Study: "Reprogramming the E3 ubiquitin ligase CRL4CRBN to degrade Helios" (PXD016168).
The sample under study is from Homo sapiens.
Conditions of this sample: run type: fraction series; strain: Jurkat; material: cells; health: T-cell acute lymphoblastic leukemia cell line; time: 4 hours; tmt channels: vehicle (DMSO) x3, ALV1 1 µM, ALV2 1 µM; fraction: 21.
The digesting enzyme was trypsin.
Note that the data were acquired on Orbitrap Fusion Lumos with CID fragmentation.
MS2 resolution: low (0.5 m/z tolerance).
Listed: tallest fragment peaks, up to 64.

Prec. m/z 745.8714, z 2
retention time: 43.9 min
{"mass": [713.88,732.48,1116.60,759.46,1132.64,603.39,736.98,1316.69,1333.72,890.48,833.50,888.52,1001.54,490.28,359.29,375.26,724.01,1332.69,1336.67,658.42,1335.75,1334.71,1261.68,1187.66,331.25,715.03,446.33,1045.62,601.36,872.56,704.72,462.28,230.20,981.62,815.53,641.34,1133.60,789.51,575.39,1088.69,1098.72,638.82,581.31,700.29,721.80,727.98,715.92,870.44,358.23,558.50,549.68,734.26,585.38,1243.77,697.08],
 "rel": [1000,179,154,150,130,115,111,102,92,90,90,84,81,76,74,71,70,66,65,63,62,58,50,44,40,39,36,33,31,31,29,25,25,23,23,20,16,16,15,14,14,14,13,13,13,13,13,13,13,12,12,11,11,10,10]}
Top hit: [+229.1629]-EMLETGPEAER (99%)
Modifications: a TMT 6/10/11-plex tag on the N-terminus; Elemental formula: C59[13C]4H104N15[15N]O23S; Matched intensity: 50%; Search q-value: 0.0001; Measured neutral mass: 1489.728 Da
Fragment matches: a1 = 331.25, b1 = 359.29, y3 = 375.26, a2 = 462.28, b2 = 490.28, a3 = 575.39, b3-H2O = 585.38, y5 = 601.36, b3 = 603.39, y6-NH3 = 641.34, y6 = 658.42, b4 = 732.48, prec-H2O^2+ = 736.98, y7 = 759.46, b5-H2O = 815.53, b5 = 833.50, y8-H2O = 870.44, b6-H2O = 872.56, y8 = 888.52, b6 = 890.48, y9 = 1001.54, b8 = 1116.60, y10 = 1132.64, y10 isotope = 1133.60, b9 = 1187.66, b10 = 1316.69